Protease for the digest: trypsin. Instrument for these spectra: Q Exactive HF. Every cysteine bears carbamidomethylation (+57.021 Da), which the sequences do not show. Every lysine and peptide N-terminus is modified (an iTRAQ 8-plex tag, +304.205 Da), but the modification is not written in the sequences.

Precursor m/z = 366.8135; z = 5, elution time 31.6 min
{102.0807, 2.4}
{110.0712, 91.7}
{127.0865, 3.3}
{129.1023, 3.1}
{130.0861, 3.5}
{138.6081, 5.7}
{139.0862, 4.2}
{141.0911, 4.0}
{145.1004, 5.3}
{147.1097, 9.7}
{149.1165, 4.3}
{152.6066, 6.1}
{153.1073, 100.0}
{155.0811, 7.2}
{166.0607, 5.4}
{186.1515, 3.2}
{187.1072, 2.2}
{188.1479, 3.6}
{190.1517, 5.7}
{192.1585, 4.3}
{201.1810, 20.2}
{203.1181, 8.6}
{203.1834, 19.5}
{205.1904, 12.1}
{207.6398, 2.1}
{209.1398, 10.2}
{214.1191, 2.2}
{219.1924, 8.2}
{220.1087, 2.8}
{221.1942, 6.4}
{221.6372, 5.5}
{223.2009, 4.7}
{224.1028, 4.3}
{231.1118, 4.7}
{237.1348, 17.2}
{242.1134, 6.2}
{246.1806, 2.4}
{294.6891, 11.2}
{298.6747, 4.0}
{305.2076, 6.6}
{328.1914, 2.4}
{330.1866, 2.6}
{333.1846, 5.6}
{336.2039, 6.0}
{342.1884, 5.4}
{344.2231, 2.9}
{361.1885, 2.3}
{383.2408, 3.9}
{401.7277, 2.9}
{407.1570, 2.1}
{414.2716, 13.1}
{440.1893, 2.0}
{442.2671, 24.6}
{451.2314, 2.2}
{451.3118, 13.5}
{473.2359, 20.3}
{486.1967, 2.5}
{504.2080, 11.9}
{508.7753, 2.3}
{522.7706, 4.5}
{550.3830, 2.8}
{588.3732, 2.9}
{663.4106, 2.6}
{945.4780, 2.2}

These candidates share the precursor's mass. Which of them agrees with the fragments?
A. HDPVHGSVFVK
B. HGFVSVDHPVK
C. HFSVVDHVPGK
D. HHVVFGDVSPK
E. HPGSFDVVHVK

It is E, HPGSFDVVHVK.

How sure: 0.99
Peak labels:
110.07,imm(H)
221.64,b1^2
224.10,int. PGS-18
242.11,int. PGS
298.67,b3^2
305.21,tag ion
333.18,b4-18^2
342.19,b4^2
344.22,y3^2
414.27,a1
442.27,b1
451.31,y1
473.24,b6^2
504.21,int. PGSFD
522.77,b7^2
550.38,y2
945.48,b6